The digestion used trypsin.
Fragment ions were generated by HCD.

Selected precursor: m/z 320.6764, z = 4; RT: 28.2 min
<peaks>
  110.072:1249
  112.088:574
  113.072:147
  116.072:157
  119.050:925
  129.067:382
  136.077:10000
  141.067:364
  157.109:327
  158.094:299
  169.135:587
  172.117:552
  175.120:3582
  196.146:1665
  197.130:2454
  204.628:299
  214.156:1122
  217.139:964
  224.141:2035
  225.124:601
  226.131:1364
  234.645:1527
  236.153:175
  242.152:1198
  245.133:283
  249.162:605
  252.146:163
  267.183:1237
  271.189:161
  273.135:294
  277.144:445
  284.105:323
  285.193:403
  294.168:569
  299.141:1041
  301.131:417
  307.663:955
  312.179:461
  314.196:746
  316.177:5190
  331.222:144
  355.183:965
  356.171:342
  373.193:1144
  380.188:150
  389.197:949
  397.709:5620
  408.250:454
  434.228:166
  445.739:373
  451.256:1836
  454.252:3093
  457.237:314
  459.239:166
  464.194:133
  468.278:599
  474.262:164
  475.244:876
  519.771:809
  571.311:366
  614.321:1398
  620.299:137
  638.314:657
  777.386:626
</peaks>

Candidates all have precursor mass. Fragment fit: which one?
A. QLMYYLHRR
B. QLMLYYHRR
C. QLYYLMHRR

(B)
The counts of b and y ions that match are 8 for A, 10 for B and 6 for C.

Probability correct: 99%
Peak assignments: 110.072 -> imm H | 112.088 -> imm R-17 | 136.077 -> imm Y | 157.109 -> y1-18 | 158.094 -> y1-17 | 175.120 -> y1 | 214.156 -> a2 | 217.139 -> int LM-28 | 224.141 -> b2-18 | 225.124 -> b2-17 | 226.131 -> y3-17^2 | 234.645 -> y3^2 | 242.152 -> b2 | 245.133 -> int LM | 273.135 -> int YH-28 | 294.168 -> int HR | 301.131 -> int YH | 307.663 -> y4-17^2 | 314.196 -> y2-17 | 316.177 -> y4^2 | 331.222 -> y2 | 355.183 -> b3-18 | 373.193 -> b3 | 389.197 -> y5-17^2 | 397.709 -> y5^2 | 445.739 -> y6-17^2 | 451.256 -> y3-17 | 454.252 -> y6^2 | 457.237 -> int YHR | 464.194 -> int YYH | 468.278 -> y3 | 519.771 -> y7^2 | 614.321 -> y4-17 | 620.299 -> int YYHR | 777.386 -> y5-17